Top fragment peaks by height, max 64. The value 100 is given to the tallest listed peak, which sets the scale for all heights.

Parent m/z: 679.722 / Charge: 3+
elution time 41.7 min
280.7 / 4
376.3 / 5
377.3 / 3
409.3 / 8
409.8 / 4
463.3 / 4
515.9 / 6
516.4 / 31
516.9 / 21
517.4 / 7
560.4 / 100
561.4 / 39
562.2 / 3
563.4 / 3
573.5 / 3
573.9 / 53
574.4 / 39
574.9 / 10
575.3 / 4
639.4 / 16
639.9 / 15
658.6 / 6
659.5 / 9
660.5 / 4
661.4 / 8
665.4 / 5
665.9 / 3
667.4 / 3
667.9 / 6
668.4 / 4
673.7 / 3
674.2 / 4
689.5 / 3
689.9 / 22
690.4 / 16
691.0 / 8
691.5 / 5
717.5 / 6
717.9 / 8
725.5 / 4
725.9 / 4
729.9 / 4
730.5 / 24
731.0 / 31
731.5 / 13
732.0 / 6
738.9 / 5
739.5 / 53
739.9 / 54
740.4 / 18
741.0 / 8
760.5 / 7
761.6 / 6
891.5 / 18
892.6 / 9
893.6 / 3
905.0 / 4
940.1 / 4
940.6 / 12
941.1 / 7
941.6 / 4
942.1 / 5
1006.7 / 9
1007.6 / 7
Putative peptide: [+229.1629]-TK[+229.1629]EVDN[+0.9840]MTVPSK[+229.1629]
Estimated probability: 98%
Calculated monoisotopic mass: 2036.1432 Da
Matched intensity: 45%
Bonds covered: 7 of 11
Neutral mass: 2036.144 Da
Stretches of unproven order: T1-D5
Matched peaks:
m/z 560.4: y3
m/z 573.9: b6 2+
m/z 739.5: b9 2+
m/z 516.4: b5 2+
m/z 730.5: b9-H2O 2+
m/z 689.9: b8 2+
m/z 891.5: y6
m/z 639.4: b7 2+
m/z 1006.7: y7
m/z 659.5: y4
m/z 892.6: y6 M+1
m/z 1007.6: y7 M+1
m/z 760.5: y5
m/z 376.3: y1
m/z 463.3: y2

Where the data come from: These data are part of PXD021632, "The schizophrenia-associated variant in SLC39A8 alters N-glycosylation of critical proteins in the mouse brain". Organism of origin: Mus musculus. The proteins underwent trypsin digestion. The mass spectrometer used was Orbitrap Fusion Lumos, with CID as the fragmentation method. Fragment m/z values are accurate only to about 0.5.